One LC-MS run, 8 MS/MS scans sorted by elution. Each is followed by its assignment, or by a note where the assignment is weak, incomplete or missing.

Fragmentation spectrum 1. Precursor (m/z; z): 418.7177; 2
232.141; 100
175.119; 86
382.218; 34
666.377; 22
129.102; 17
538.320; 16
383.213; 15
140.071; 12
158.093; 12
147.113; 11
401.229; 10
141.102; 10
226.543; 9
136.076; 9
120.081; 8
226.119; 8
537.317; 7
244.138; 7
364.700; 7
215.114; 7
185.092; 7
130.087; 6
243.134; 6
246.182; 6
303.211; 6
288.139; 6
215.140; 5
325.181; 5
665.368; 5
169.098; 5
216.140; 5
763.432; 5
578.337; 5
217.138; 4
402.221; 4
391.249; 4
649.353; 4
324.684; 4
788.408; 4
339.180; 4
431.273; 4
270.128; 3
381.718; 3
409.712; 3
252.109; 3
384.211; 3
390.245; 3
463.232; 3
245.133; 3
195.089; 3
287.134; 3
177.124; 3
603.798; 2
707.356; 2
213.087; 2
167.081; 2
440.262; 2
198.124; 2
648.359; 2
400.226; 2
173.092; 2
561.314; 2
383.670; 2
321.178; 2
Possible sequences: no peptide assigned

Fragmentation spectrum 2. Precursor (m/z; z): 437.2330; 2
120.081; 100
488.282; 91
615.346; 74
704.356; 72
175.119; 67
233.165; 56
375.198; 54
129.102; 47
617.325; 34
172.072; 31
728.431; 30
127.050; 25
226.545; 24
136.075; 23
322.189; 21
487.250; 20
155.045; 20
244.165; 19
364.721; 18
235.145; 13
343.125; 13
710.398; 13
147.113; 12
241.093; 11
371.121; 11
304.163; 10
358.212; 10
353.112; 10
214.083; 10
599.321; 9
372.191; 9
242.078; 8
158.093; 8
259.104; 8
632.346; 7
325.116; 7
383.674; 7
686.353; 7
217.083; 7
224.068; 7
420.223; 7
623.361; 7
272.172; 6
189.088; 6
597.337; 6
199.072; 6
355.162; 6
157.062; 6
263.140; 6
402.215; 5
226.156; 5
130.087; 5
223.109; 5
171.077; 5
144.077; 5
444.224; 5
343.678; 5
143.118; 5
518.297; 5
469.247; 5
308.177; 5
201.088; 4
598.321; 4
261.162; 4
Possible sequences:
#1 YSTIHPR (tentative, 55%)
#2 something unlisted (tentative, 45%)
Identified fragments:
120.081; 100 <?>
488.282; 91 <?>
615.346; 74 <?>
704.356; 72 <?>
175.119; 67 <y1>
233.165; 56 <?>
375.198; 54 <?>
129.102; 47 <?>
617.325; 34 <?>
172.072; 31 <?>
728.431; 30 <?>
127.050; 25 <?>
226.545; 24 <?>
136.075; 23 <imm. Y>
322.189; 21 <?>
487.250; 20 <?>
155.045; 20 <?>
244.165; 19 <?>
364.721; 18 <?>
235.145; 13 <?>
343.125; 13 <?>
710.398; 13 <y6>
147.113; 12 <?>
241.093; 11 <?>
371.121; 11 <?>
304.163; 10 <?>
358.212; 10 <?>
353.112; 10 <?>
214.083; 10 <?>
599.321; 9 <?>
372.191; 9 <?>
242.078; 8 <?>
158.093; 8 <y1-NH3>
259.104; 8 <?>
632.346; 7 <?>
325.116; 7 <?>
383.674; 7 <?>
686.353; 7 <?>
217.083; 7 <?>
224.068; 7 <?>
420.223; 7 <?>
623.361; 7 <y5>
272.172; 6 <y2>
189.088; 6 <?>
597.337; 6 <?>
199.072; 6 <?>
355.162; 6 <?>
157.062; 6 <?>
263.140; 6 <?>
402.215; 5 <?>
226.156; 5 <?>
130.087; 5 <?>
223.109; 5 <a2>
171.077; 5 <?>
144.077; 5 <?>
444.224; 5 <?>
343.678; 5 <?>
143.118; 5 <?>
518.297; 5 <?>
469.247; 5 <?>
308.177; 5 <?>
201.088; 4 <?>
598.321; 4 <?>
261.162; 4 <?>
Likely co-fragmented peptide: GNSELAER (2+), giving 172.072 -> b2; 259.104 -> b3; 304.163 -> y2; 375.198 -> y3; 488.282 -> y4; 617.325 -> y5; 704.356 -> y6

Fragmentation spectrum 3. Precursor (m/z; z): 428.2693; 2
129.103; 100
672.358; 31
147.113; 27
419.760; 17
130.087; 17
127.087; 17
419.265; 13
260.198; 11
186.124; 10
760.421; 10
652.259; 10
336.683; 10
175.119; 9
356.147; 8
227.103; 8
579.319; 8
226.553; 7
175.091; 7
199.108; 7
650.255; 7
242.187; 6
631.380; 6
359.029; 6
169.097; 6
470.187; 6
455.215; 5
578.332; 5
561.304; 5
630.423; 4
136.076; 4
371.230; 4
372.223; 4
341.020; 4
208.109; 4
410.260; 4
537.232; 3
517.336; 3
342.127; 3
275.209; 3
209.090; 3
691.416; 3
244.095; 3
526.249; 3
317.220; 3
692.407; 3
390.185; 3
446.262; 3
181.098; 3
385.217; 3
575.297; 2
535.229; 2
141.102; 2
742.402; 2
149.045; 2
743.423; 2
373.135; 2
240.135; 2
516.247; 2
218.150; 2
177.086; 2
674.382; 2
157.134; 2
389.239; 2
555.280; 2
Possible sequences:
#1 QPLKELK (good, 95%)
Calculated mass: 854.5226 Da | Precursor error: +1.7 ppm | Order taken from the database: Q1-P2
Identified fragments:
129.103; 100 <y1-H2O>
672.358; 31 <?>
147.113; 27 <y1>
419.760; 17 <precursor-NH3^2+>
130.087; 17 <y1-NH3>
127.087; 17 <?>
419.265; 13 <precursor-H2O^2+>
260.198; 11 <y2>
186.124; 10 <?>
760.421; 10 <?>
652.259; 10 <?>
336.683; 10 <?>
175.119; 9 <?>
356.147; 8 <?>
227.103; 8 <?>
579.319; 8 <b5-NH3>
226.553; 7 <?>
175.091; 7 <?>
199.108; 7 <?>
650.255; 7 <?>
242.187; 6 <y2-H2O>
631.380; 6 <?>
359.029; 6 <?>
169.097; 6 <?>
470.187; 6 <?>
455.215; 5 <?>
578.332; 5 <b5-H2O>
561.304; 5 <?>
630.423; 4 <y5>
136.076; 4 <?>
371.230; 4 <y3-H2O>
372.223; 4 <?>
341.020; 4 <?>
208.109; 4 <b2-H2O>
410.260; 4 <?>
537.232; 3 <?>
517.336; 3 <y4>
342.127; 3 <?>
275.209; 3 <?>
209.090; 3 <b2-NH3>
691.416; 3 <b6-H2O>
244.095; 3 <?>
526.249; 3 <?>
317.220; 3 <?>
692.407; 3 <b6-NH3>
390.185; 3 <?>
446.262; 3 <?>
181.098; 3 <?>
385.217; 3 <?>
575.297; 2 <?>
535.229; 2 <?>
141.102; 2 <?>
742.402; 2 <?>
149.045; 2 <?>
743.423; 2 <?>
373.135; 2 <?>
240.135; 2 <?>
516.247; 2 <?>
218.150; 2 <?>
177.086; 2 <?>
674.382; 2 <?>
157.134; 2 <?>
389.239; 2 <y3>
555.280; 2 <?>

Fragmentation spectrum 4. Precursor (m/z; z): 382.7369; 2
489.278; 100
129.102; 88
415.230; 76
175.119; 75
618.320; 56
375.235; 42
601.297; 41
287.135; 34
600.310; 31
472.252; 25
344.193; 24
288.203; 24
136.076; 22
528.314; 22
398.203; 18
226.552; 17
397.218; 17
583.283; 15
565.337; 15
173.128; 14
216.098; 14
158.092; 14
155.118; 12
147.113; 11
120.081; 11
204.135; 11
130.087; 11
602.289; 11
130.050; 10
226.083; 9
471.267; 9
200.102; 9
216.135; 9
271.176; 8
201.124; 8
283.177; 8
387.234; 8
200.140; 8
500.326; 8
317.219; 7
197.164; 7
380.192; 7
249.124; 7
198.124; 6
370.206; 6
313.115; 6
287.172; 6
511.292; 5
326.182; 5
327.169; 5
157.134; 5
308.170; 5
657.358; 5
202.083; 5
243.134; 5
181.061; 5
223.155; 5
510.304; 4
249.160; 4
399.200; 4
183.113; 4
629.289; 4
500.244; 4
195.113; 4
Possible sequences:
#1 AKTFLGK (speculative, 30%)
#2 something unlisted (fair, 70%)
Identified fragments:
489.278; 100 <?>
129.102; 88 <y1-H2O>
415.230; 76 <?>
175.119; 75 <?>
618.320; 56 <?>
375.235; 42 <?>
601.297; 41 <?>
287.135; 34 <?>
600.310; 31 <?>
472.252; 25 <?>
344.193; 24 <?>
288.203; 24 <?>
136.076; 22 <?>
528.314; 22 <?>
398.203; 18 <?>
226.552; 17 <?>
397.218; 17 <?>
583.283; 15 <?>
565.337; 15 <y5>
173.128; 14 <?>
216.098; 14 <?>
158.092; 14 <?>
155.118; 12 <?>
147.113; 11 <y1>
120.081; 11 <imm. F>
204.135; 11 <y2>
130.087; 11 <y1-NH3>
602.289; 11 <?>
130.050; 10 <?>
226.083; 9 <?>
471.267; 9 <?>
200.102; 9 <?>
216.135; 9 <?>
271.176; 8 <?>
201.124; 8 <?>
283.177; 8 <b3-H2O>
387.234; 8 <?>
200.140; 8 <b2>
500.326; 8 <?>
317.219; 7 <y3>
197.164; 7 <?>
380.192; 7 <?>
249.124; 7 <?>
198.124; 6 <?>
370.206; 6 <?>
313.115; 6 <?>
287.172; 6 <?>
511.292; 5 <?>
326.182; 5 <?>
327.169; 5 <?>
157.134; 5 <?>
308.170; 5 <?>
657.358; 5 <?>
202.083; 5 <?>
243.134; 5 <?>
181.061; 5 <?>
223.155; 5 <?>
510.304; 4 <?>
249.160; 4 <?>
399.200; 4 <?>
183.113; 4 <b2-NH3>
629.289; 4 <?>
500.244; 4 <?>
195.113; 4 <?>
Likely co-fragmented peptide: KSQALENSLR (3+), giving 175.119 -> y1; 216.135 -> b2; 288.203 -> y2; 344.193 -> b3; 375.235 -> y3; 415.230 -> b4; 489.278 -> y4; 528.314 -> b5; 618.320 -> y5; 657.358 -> b6

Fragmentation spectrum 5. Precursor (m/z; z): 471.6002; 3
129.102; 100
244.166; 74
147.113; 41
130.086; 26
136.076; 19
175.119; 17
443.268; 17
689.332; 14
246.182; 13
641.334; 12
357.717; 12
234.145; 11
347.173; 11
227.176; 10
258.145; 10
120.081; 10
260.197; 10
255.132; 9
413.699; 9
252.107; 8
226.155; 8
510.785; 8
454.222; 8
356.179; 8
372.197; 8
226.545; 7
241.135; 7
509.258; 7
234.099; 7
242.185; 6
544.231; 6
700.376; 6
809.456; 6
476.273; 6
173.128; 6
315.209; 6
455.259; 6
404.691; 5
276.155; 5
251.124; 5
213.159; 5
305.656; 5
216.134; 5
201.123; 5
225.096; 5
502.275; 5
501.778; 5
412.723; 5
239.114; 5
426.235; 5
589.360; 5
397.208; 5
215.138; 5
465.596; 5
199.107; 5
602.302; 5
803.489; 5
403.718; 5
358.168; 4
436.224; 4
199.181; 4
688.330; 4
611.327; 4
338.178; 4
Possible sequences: no peptide assigned

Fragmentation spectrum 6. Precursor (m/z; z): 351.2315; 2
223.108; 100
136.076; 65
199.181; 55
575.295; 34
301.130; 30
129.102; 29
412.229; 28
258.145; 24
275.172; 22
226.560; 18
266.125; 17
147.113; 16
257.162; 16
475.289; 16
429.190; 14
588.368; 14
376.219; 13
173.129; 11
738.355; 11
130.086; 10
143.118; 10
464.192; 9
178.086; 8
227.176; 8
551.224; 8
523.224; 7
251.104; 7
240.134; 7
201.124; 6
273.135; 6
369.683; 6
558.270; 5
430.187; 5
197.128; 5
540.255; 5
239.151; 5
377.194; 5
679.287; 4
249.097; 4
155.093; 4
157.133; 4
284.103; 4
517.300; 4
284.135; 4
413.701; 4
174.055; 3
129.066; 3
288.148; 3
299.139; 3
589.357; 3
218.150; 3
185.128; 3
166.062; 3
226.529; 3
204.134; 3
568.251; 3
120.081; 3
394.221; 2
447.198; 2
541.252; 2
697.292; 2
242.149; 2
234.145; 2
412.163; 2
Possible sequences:
#1 ILVTGAK (good, 95%)
Calculated mass: 700.4483 Da | Precursor error: +0.2 ppm | Order taken from the database: none
Identified fragments:
223.108; 100 <?>
136.076; 65 <?>
199.181; 55 <a2>
575.295; 34 <?>
301.130; 30 <?>
129.102; 29 <y1-H2O>
412.229; 28 <?>
258.145; 24 <y3-NH3>
275.172; 22 <y3>
226.560; 18 <?>
266.125; 17 <?>
147.113; 16 <y1>
257.162; 16 <y3-H2O>
475.289; 16 <y5>
429.190; 14 <?>
588.368; 14 <y6>
376.219; 13 <y4>
173.129; 11 <?>
738.355; 11 <?>
130.086; 10 <y1-NH3>
143.118; 10 <?>
464.192; 9 <?>
178.086; 8 <?>
227.176; 8 <b2>
551.224; 8 <?>
523.224; 7 <?>
251.104; 7 <?>
240.134; 7 <?>
201.124; 6 <y2-NH3>
273.135; 6 <?>
369.683; 6 <?>
558.270; 5 <?>
430.187; 5 <?>
197.128; 5 <?>
540.255; 5 <?>
239.151; 5 <?>
377.194; 5 <?>
679.287; 4 <?>
249.097; 4 <?>
155.093; 4 <?>
157.133; 4 <?>
284.103; 4 <?>
517.300; 4 <?>
284.135; 4 <?>
413.701; 4 <?>
174.055; 3 <?>
129.066; 3 <?>
288.148; 3 <?>
299.139; 3 <?>
589.357; 3 <?>
218.150; 3 <y2>
185.128; 3 <?>
166.062; 3 <?>
226.529; 3 <?>
204.134; 3 <?>
568.251; 3 <?>
120.081; 3 <?>
394.221; 2 <?>
447.198; 2 <?>
541.252; 2 <?>
697.292; 2 <?>
242.149; 2 <?>
234.145; 2 <?>
412.163; 2 <?>

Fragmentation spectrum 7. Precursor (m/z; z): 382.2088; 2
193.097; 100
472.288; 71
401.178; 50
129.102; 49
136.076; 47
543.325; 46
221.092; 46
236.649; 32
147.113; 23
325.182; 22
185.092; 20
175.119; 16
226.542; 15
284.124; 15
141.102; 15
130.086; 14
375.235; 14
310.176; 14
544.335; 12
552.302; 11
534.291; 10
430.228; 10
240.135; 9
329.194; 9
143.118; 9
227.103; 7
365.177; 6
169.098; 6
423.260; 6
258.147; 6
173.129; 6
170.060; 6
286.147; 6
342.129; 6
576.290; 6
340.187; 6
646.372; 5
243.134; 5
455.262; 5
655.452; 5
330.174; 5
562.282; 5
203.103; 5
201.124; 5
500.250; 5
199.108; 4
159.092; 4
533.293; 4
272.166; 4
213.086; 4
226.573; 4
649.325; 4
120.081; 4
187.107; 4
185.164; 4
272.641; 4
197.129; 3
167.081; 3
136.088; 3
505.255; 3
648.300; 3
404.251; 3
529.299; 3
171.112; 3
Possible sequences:
#1 GYAPSIR (tentative, 45%)
#2 something unlisted (tentative, 55%)
Identified fragments:
193.097; 100 <a2>
472.288; 71 <y4>
401.178; 50 <?>
129.102; 49 <?>
136.076; 47 <imm. Y>
543.325; 46 <y5>
221.092; 46 <b2>
236.649; 32 <y4^2+>
147.113; 23 <?>
325.182; 22 <?>
185.092; 20 <int. PS>
175.119; 16 <y1>
226.542; 15 <?>
284.124; 15 <?>
141.102; 15 <int. AP-CO>
130.086; 14 <?>
375.235; 14 <y3>
310.176; 14 <?>
544.335; 12 <?>
552.302; 11 <?>
534.291; 10 <?>
430.228; 10 <?>
240.135; 9 <?>
329.194; 9 <?>
143.118; 9 <?>
227.103; 7 <?>
365.177; 6 <?>
169.098; 6 <int. AP>
423.260; 6 <?>
258.147; 6 <?>
173.129; 6 <int. SI-CO>
170.060; 6 <?>
286.147; 6 <?>
342.129; 6 <?>
576.290; 6 <?>
340.187; 6 <?>
646.372; 5 <?>
243.134; 5 <?>
455.262; 5 <y4-NH3>
655.452; 5 <?>
330.174; 5 <?>
562.282; 5 <?>
203.103; 5 <?>
201.124; 5 <int. SI>
500.250; 5 <?>
199.108; 4 <?>
159.092; 4 <?>
533.293; 4 <?>
272.166; 4 <y5^2+>
213.086; 4 <?>
226.573; 4 <?>
649.325; 4 <?>
120.081; 4 <?>
187.107; 4 <?>
185.164; 4 <?>
272.641; 4 <?>
197.129; 3 <?>
167.081; 3 <int. PS-H2O>
136.088; 3 <?>
505.255; 3 <?>
648.300; 3 <?>
404.251; 3 <?>
529.299; 3 <?>
171.112; 3 <?>

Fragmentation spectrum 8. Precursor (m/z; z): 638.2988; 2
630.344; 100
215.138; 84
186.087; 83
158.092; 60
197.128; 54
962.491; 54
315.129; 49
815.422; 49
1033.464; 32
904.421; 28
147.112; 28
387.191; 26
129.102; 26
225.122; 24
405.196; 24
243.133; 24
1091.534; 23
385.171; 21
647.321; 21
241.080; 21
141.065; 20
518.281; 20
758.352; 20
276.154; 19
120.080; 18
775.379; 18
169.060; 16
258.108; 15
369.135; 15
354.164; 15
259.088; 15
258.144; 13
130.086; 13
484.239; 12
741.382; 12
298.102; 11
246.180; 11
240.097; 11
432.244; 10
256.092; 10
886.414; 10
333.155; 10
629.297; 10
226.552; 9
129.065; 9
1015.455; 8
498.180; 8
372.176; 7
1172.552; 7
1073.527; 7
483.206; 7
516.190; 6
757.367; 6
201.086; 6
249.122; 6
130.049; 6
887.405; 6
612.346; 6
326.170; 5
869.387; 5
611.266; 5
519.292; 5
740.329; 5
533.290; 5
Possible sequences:
#1 ELEEQEIEEK (firm, 99%)
Calculated mass: 1274.5878 Da | Precursor error: -3.7 ppm | Order taken from the database: E1-L2
Identified fragments:
630.344; 100 <?>
215.138; 84 <a2>
186.087; 83 <?>
158.092; 60 <?>
197.128; 54 <?>
962.491; 54 <?>
315.129; 49 <?>
815.422; 49 <?>
1033.464; 32 <y8>
904.421; 28 <y7>
147.112; 28 <y1>
387.191; 26 <?>
129.102; 26 <y1-H2O>
225.122; 24 <b2-H2O>
405.196; 24 <y3>
243.133; 24 <b2>
1091.534; 23 <?>
385.171; 21 <?>
647.321; 21 <y5>
241.080; 21 <?>
141.065; 20 <?>
518.281; 20 <y4>
758.352; 20 <y6-NH3>
276.154; 19 <y2>
120.080; 18 <?>
775.379; 18 <y6>
169.060; 16 <?>
258.108; 15 <?>
369.135; 15 <?>
354.164; 15 <b3-H2O>
259.088; 15 <?>
258.144; 13 <y2-H2O>
130.086; 13 <y1-NH3>
484.239; 12 <?>
741.382; 12 <?>
298.102; 11 <?>
246.180; 11 <?>
240.097; 11 <?>
432.244; 10 <?>
256.092; 10 <?>
886.414; 10 <y7-H2O>
333.155; 10 <?>
629.297; 10 <precursor-H2O^2+>
226.552; 9 <?>
129.065; 9 <?>
1015.455; 8 <y8-H2O>
498.180; 8 <?>
372.176; 7 <b3>
1172.552; 7 <?>
1073.527; 7 <?>
483.206; 7 <b4-H2O>
516.190; 6 <int. EEQE>
757.367; 6 <y6-H2O>
201.086; 6 <?>
249.122; 6 <?>
130.049; 6 <?>
887.405; 6 <?>
612.346; 6 <?>
326.170; 5 <?>
869.387; 5 <?>
611.266; 5 <b5-H2O>
519.292; 5 <?>
740.329; 5 <?>
533.290; 5 <?>

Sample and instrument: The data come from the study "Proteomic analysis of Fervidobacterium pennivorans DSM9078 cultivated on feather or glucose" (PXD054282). Species of origin: Fervidobacterium pennivorans DSM 9078. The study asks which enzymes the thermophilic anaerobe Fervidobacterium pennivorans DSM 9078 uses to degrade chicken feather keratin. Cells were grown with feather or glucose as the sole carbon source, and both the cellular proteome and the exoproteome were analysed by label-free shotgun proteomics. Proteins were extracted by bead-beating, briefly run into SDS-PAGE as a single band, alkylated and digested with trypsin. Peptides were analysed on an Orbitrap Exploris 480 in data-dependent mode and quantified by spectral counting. Sample details: strain: DSM 9078; genome: CP003260. The protein sample was treated with trypsin for digestion. Instrument for these spectra: Orbitrap Exploris 480.